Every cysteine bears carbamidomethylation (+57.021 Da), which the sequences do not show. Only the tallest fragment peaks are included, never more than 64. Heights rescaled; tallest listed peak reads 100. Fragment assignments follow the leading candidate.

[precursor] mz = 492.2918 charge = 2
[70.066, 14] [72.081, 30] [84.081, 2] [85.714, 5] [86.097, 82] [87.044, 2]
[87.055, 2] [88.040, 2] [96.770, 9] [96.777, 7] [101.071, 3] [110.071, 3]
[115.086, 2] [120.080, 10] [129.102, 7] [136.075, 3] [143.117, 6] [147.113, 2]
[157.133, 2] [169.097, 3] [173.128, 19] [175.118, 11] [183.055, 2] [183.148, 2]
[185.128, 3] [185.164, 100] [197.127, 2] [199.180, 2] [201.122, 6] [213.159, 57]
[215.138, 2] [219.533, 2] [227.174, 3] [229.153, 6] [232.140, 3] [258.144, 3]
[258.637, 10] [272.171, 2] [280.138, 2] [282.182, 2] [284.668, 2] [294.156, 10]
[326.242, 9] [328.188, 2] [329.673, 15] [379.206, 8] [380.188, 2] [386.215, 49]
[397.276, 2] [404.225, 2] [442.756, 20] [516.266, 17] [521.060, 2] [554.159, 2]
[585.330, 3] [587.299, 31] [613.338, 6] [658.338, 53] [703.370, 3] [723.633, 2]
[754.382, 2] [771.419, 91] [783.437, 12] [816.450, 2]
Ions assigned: 72.081 immonium V, 86.097 immonium L/I, 110.071 immonium H, 120.080 immonium F, 157.133 LA-CO internal, 175.118 y1, 185.128 LA internal, 185.164 a2, 199.180 LL-CO internal, 213.159 b2, 227.174 LL internal, 232.140 y2, 258.637 y4^2, 280.138 AAH internal, 294.156 y5^2, 326.242 b3, 329.673 y6^2, 379.206 y3, 386.215 y7^2, 397.276 b4, 442.756 y8^2, 516.266 y4, 587.299 y5, 658.338 y6, 771.419 y7
Potential peptides:
1. VLLAAHFGR, probability 0.99
Mods: none
Calculated mass: 982.5712 Da
Mass error: -2.2 ppm
Share of listed intensity explained: 80%
Bond coverage: 8 of 8
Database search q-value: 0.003
Neutral mass: 982.569 Da
Residues the ladder does not order: none

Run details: Protease: trypsin. Instrument and fragmentation method: Q Exactive, HCD.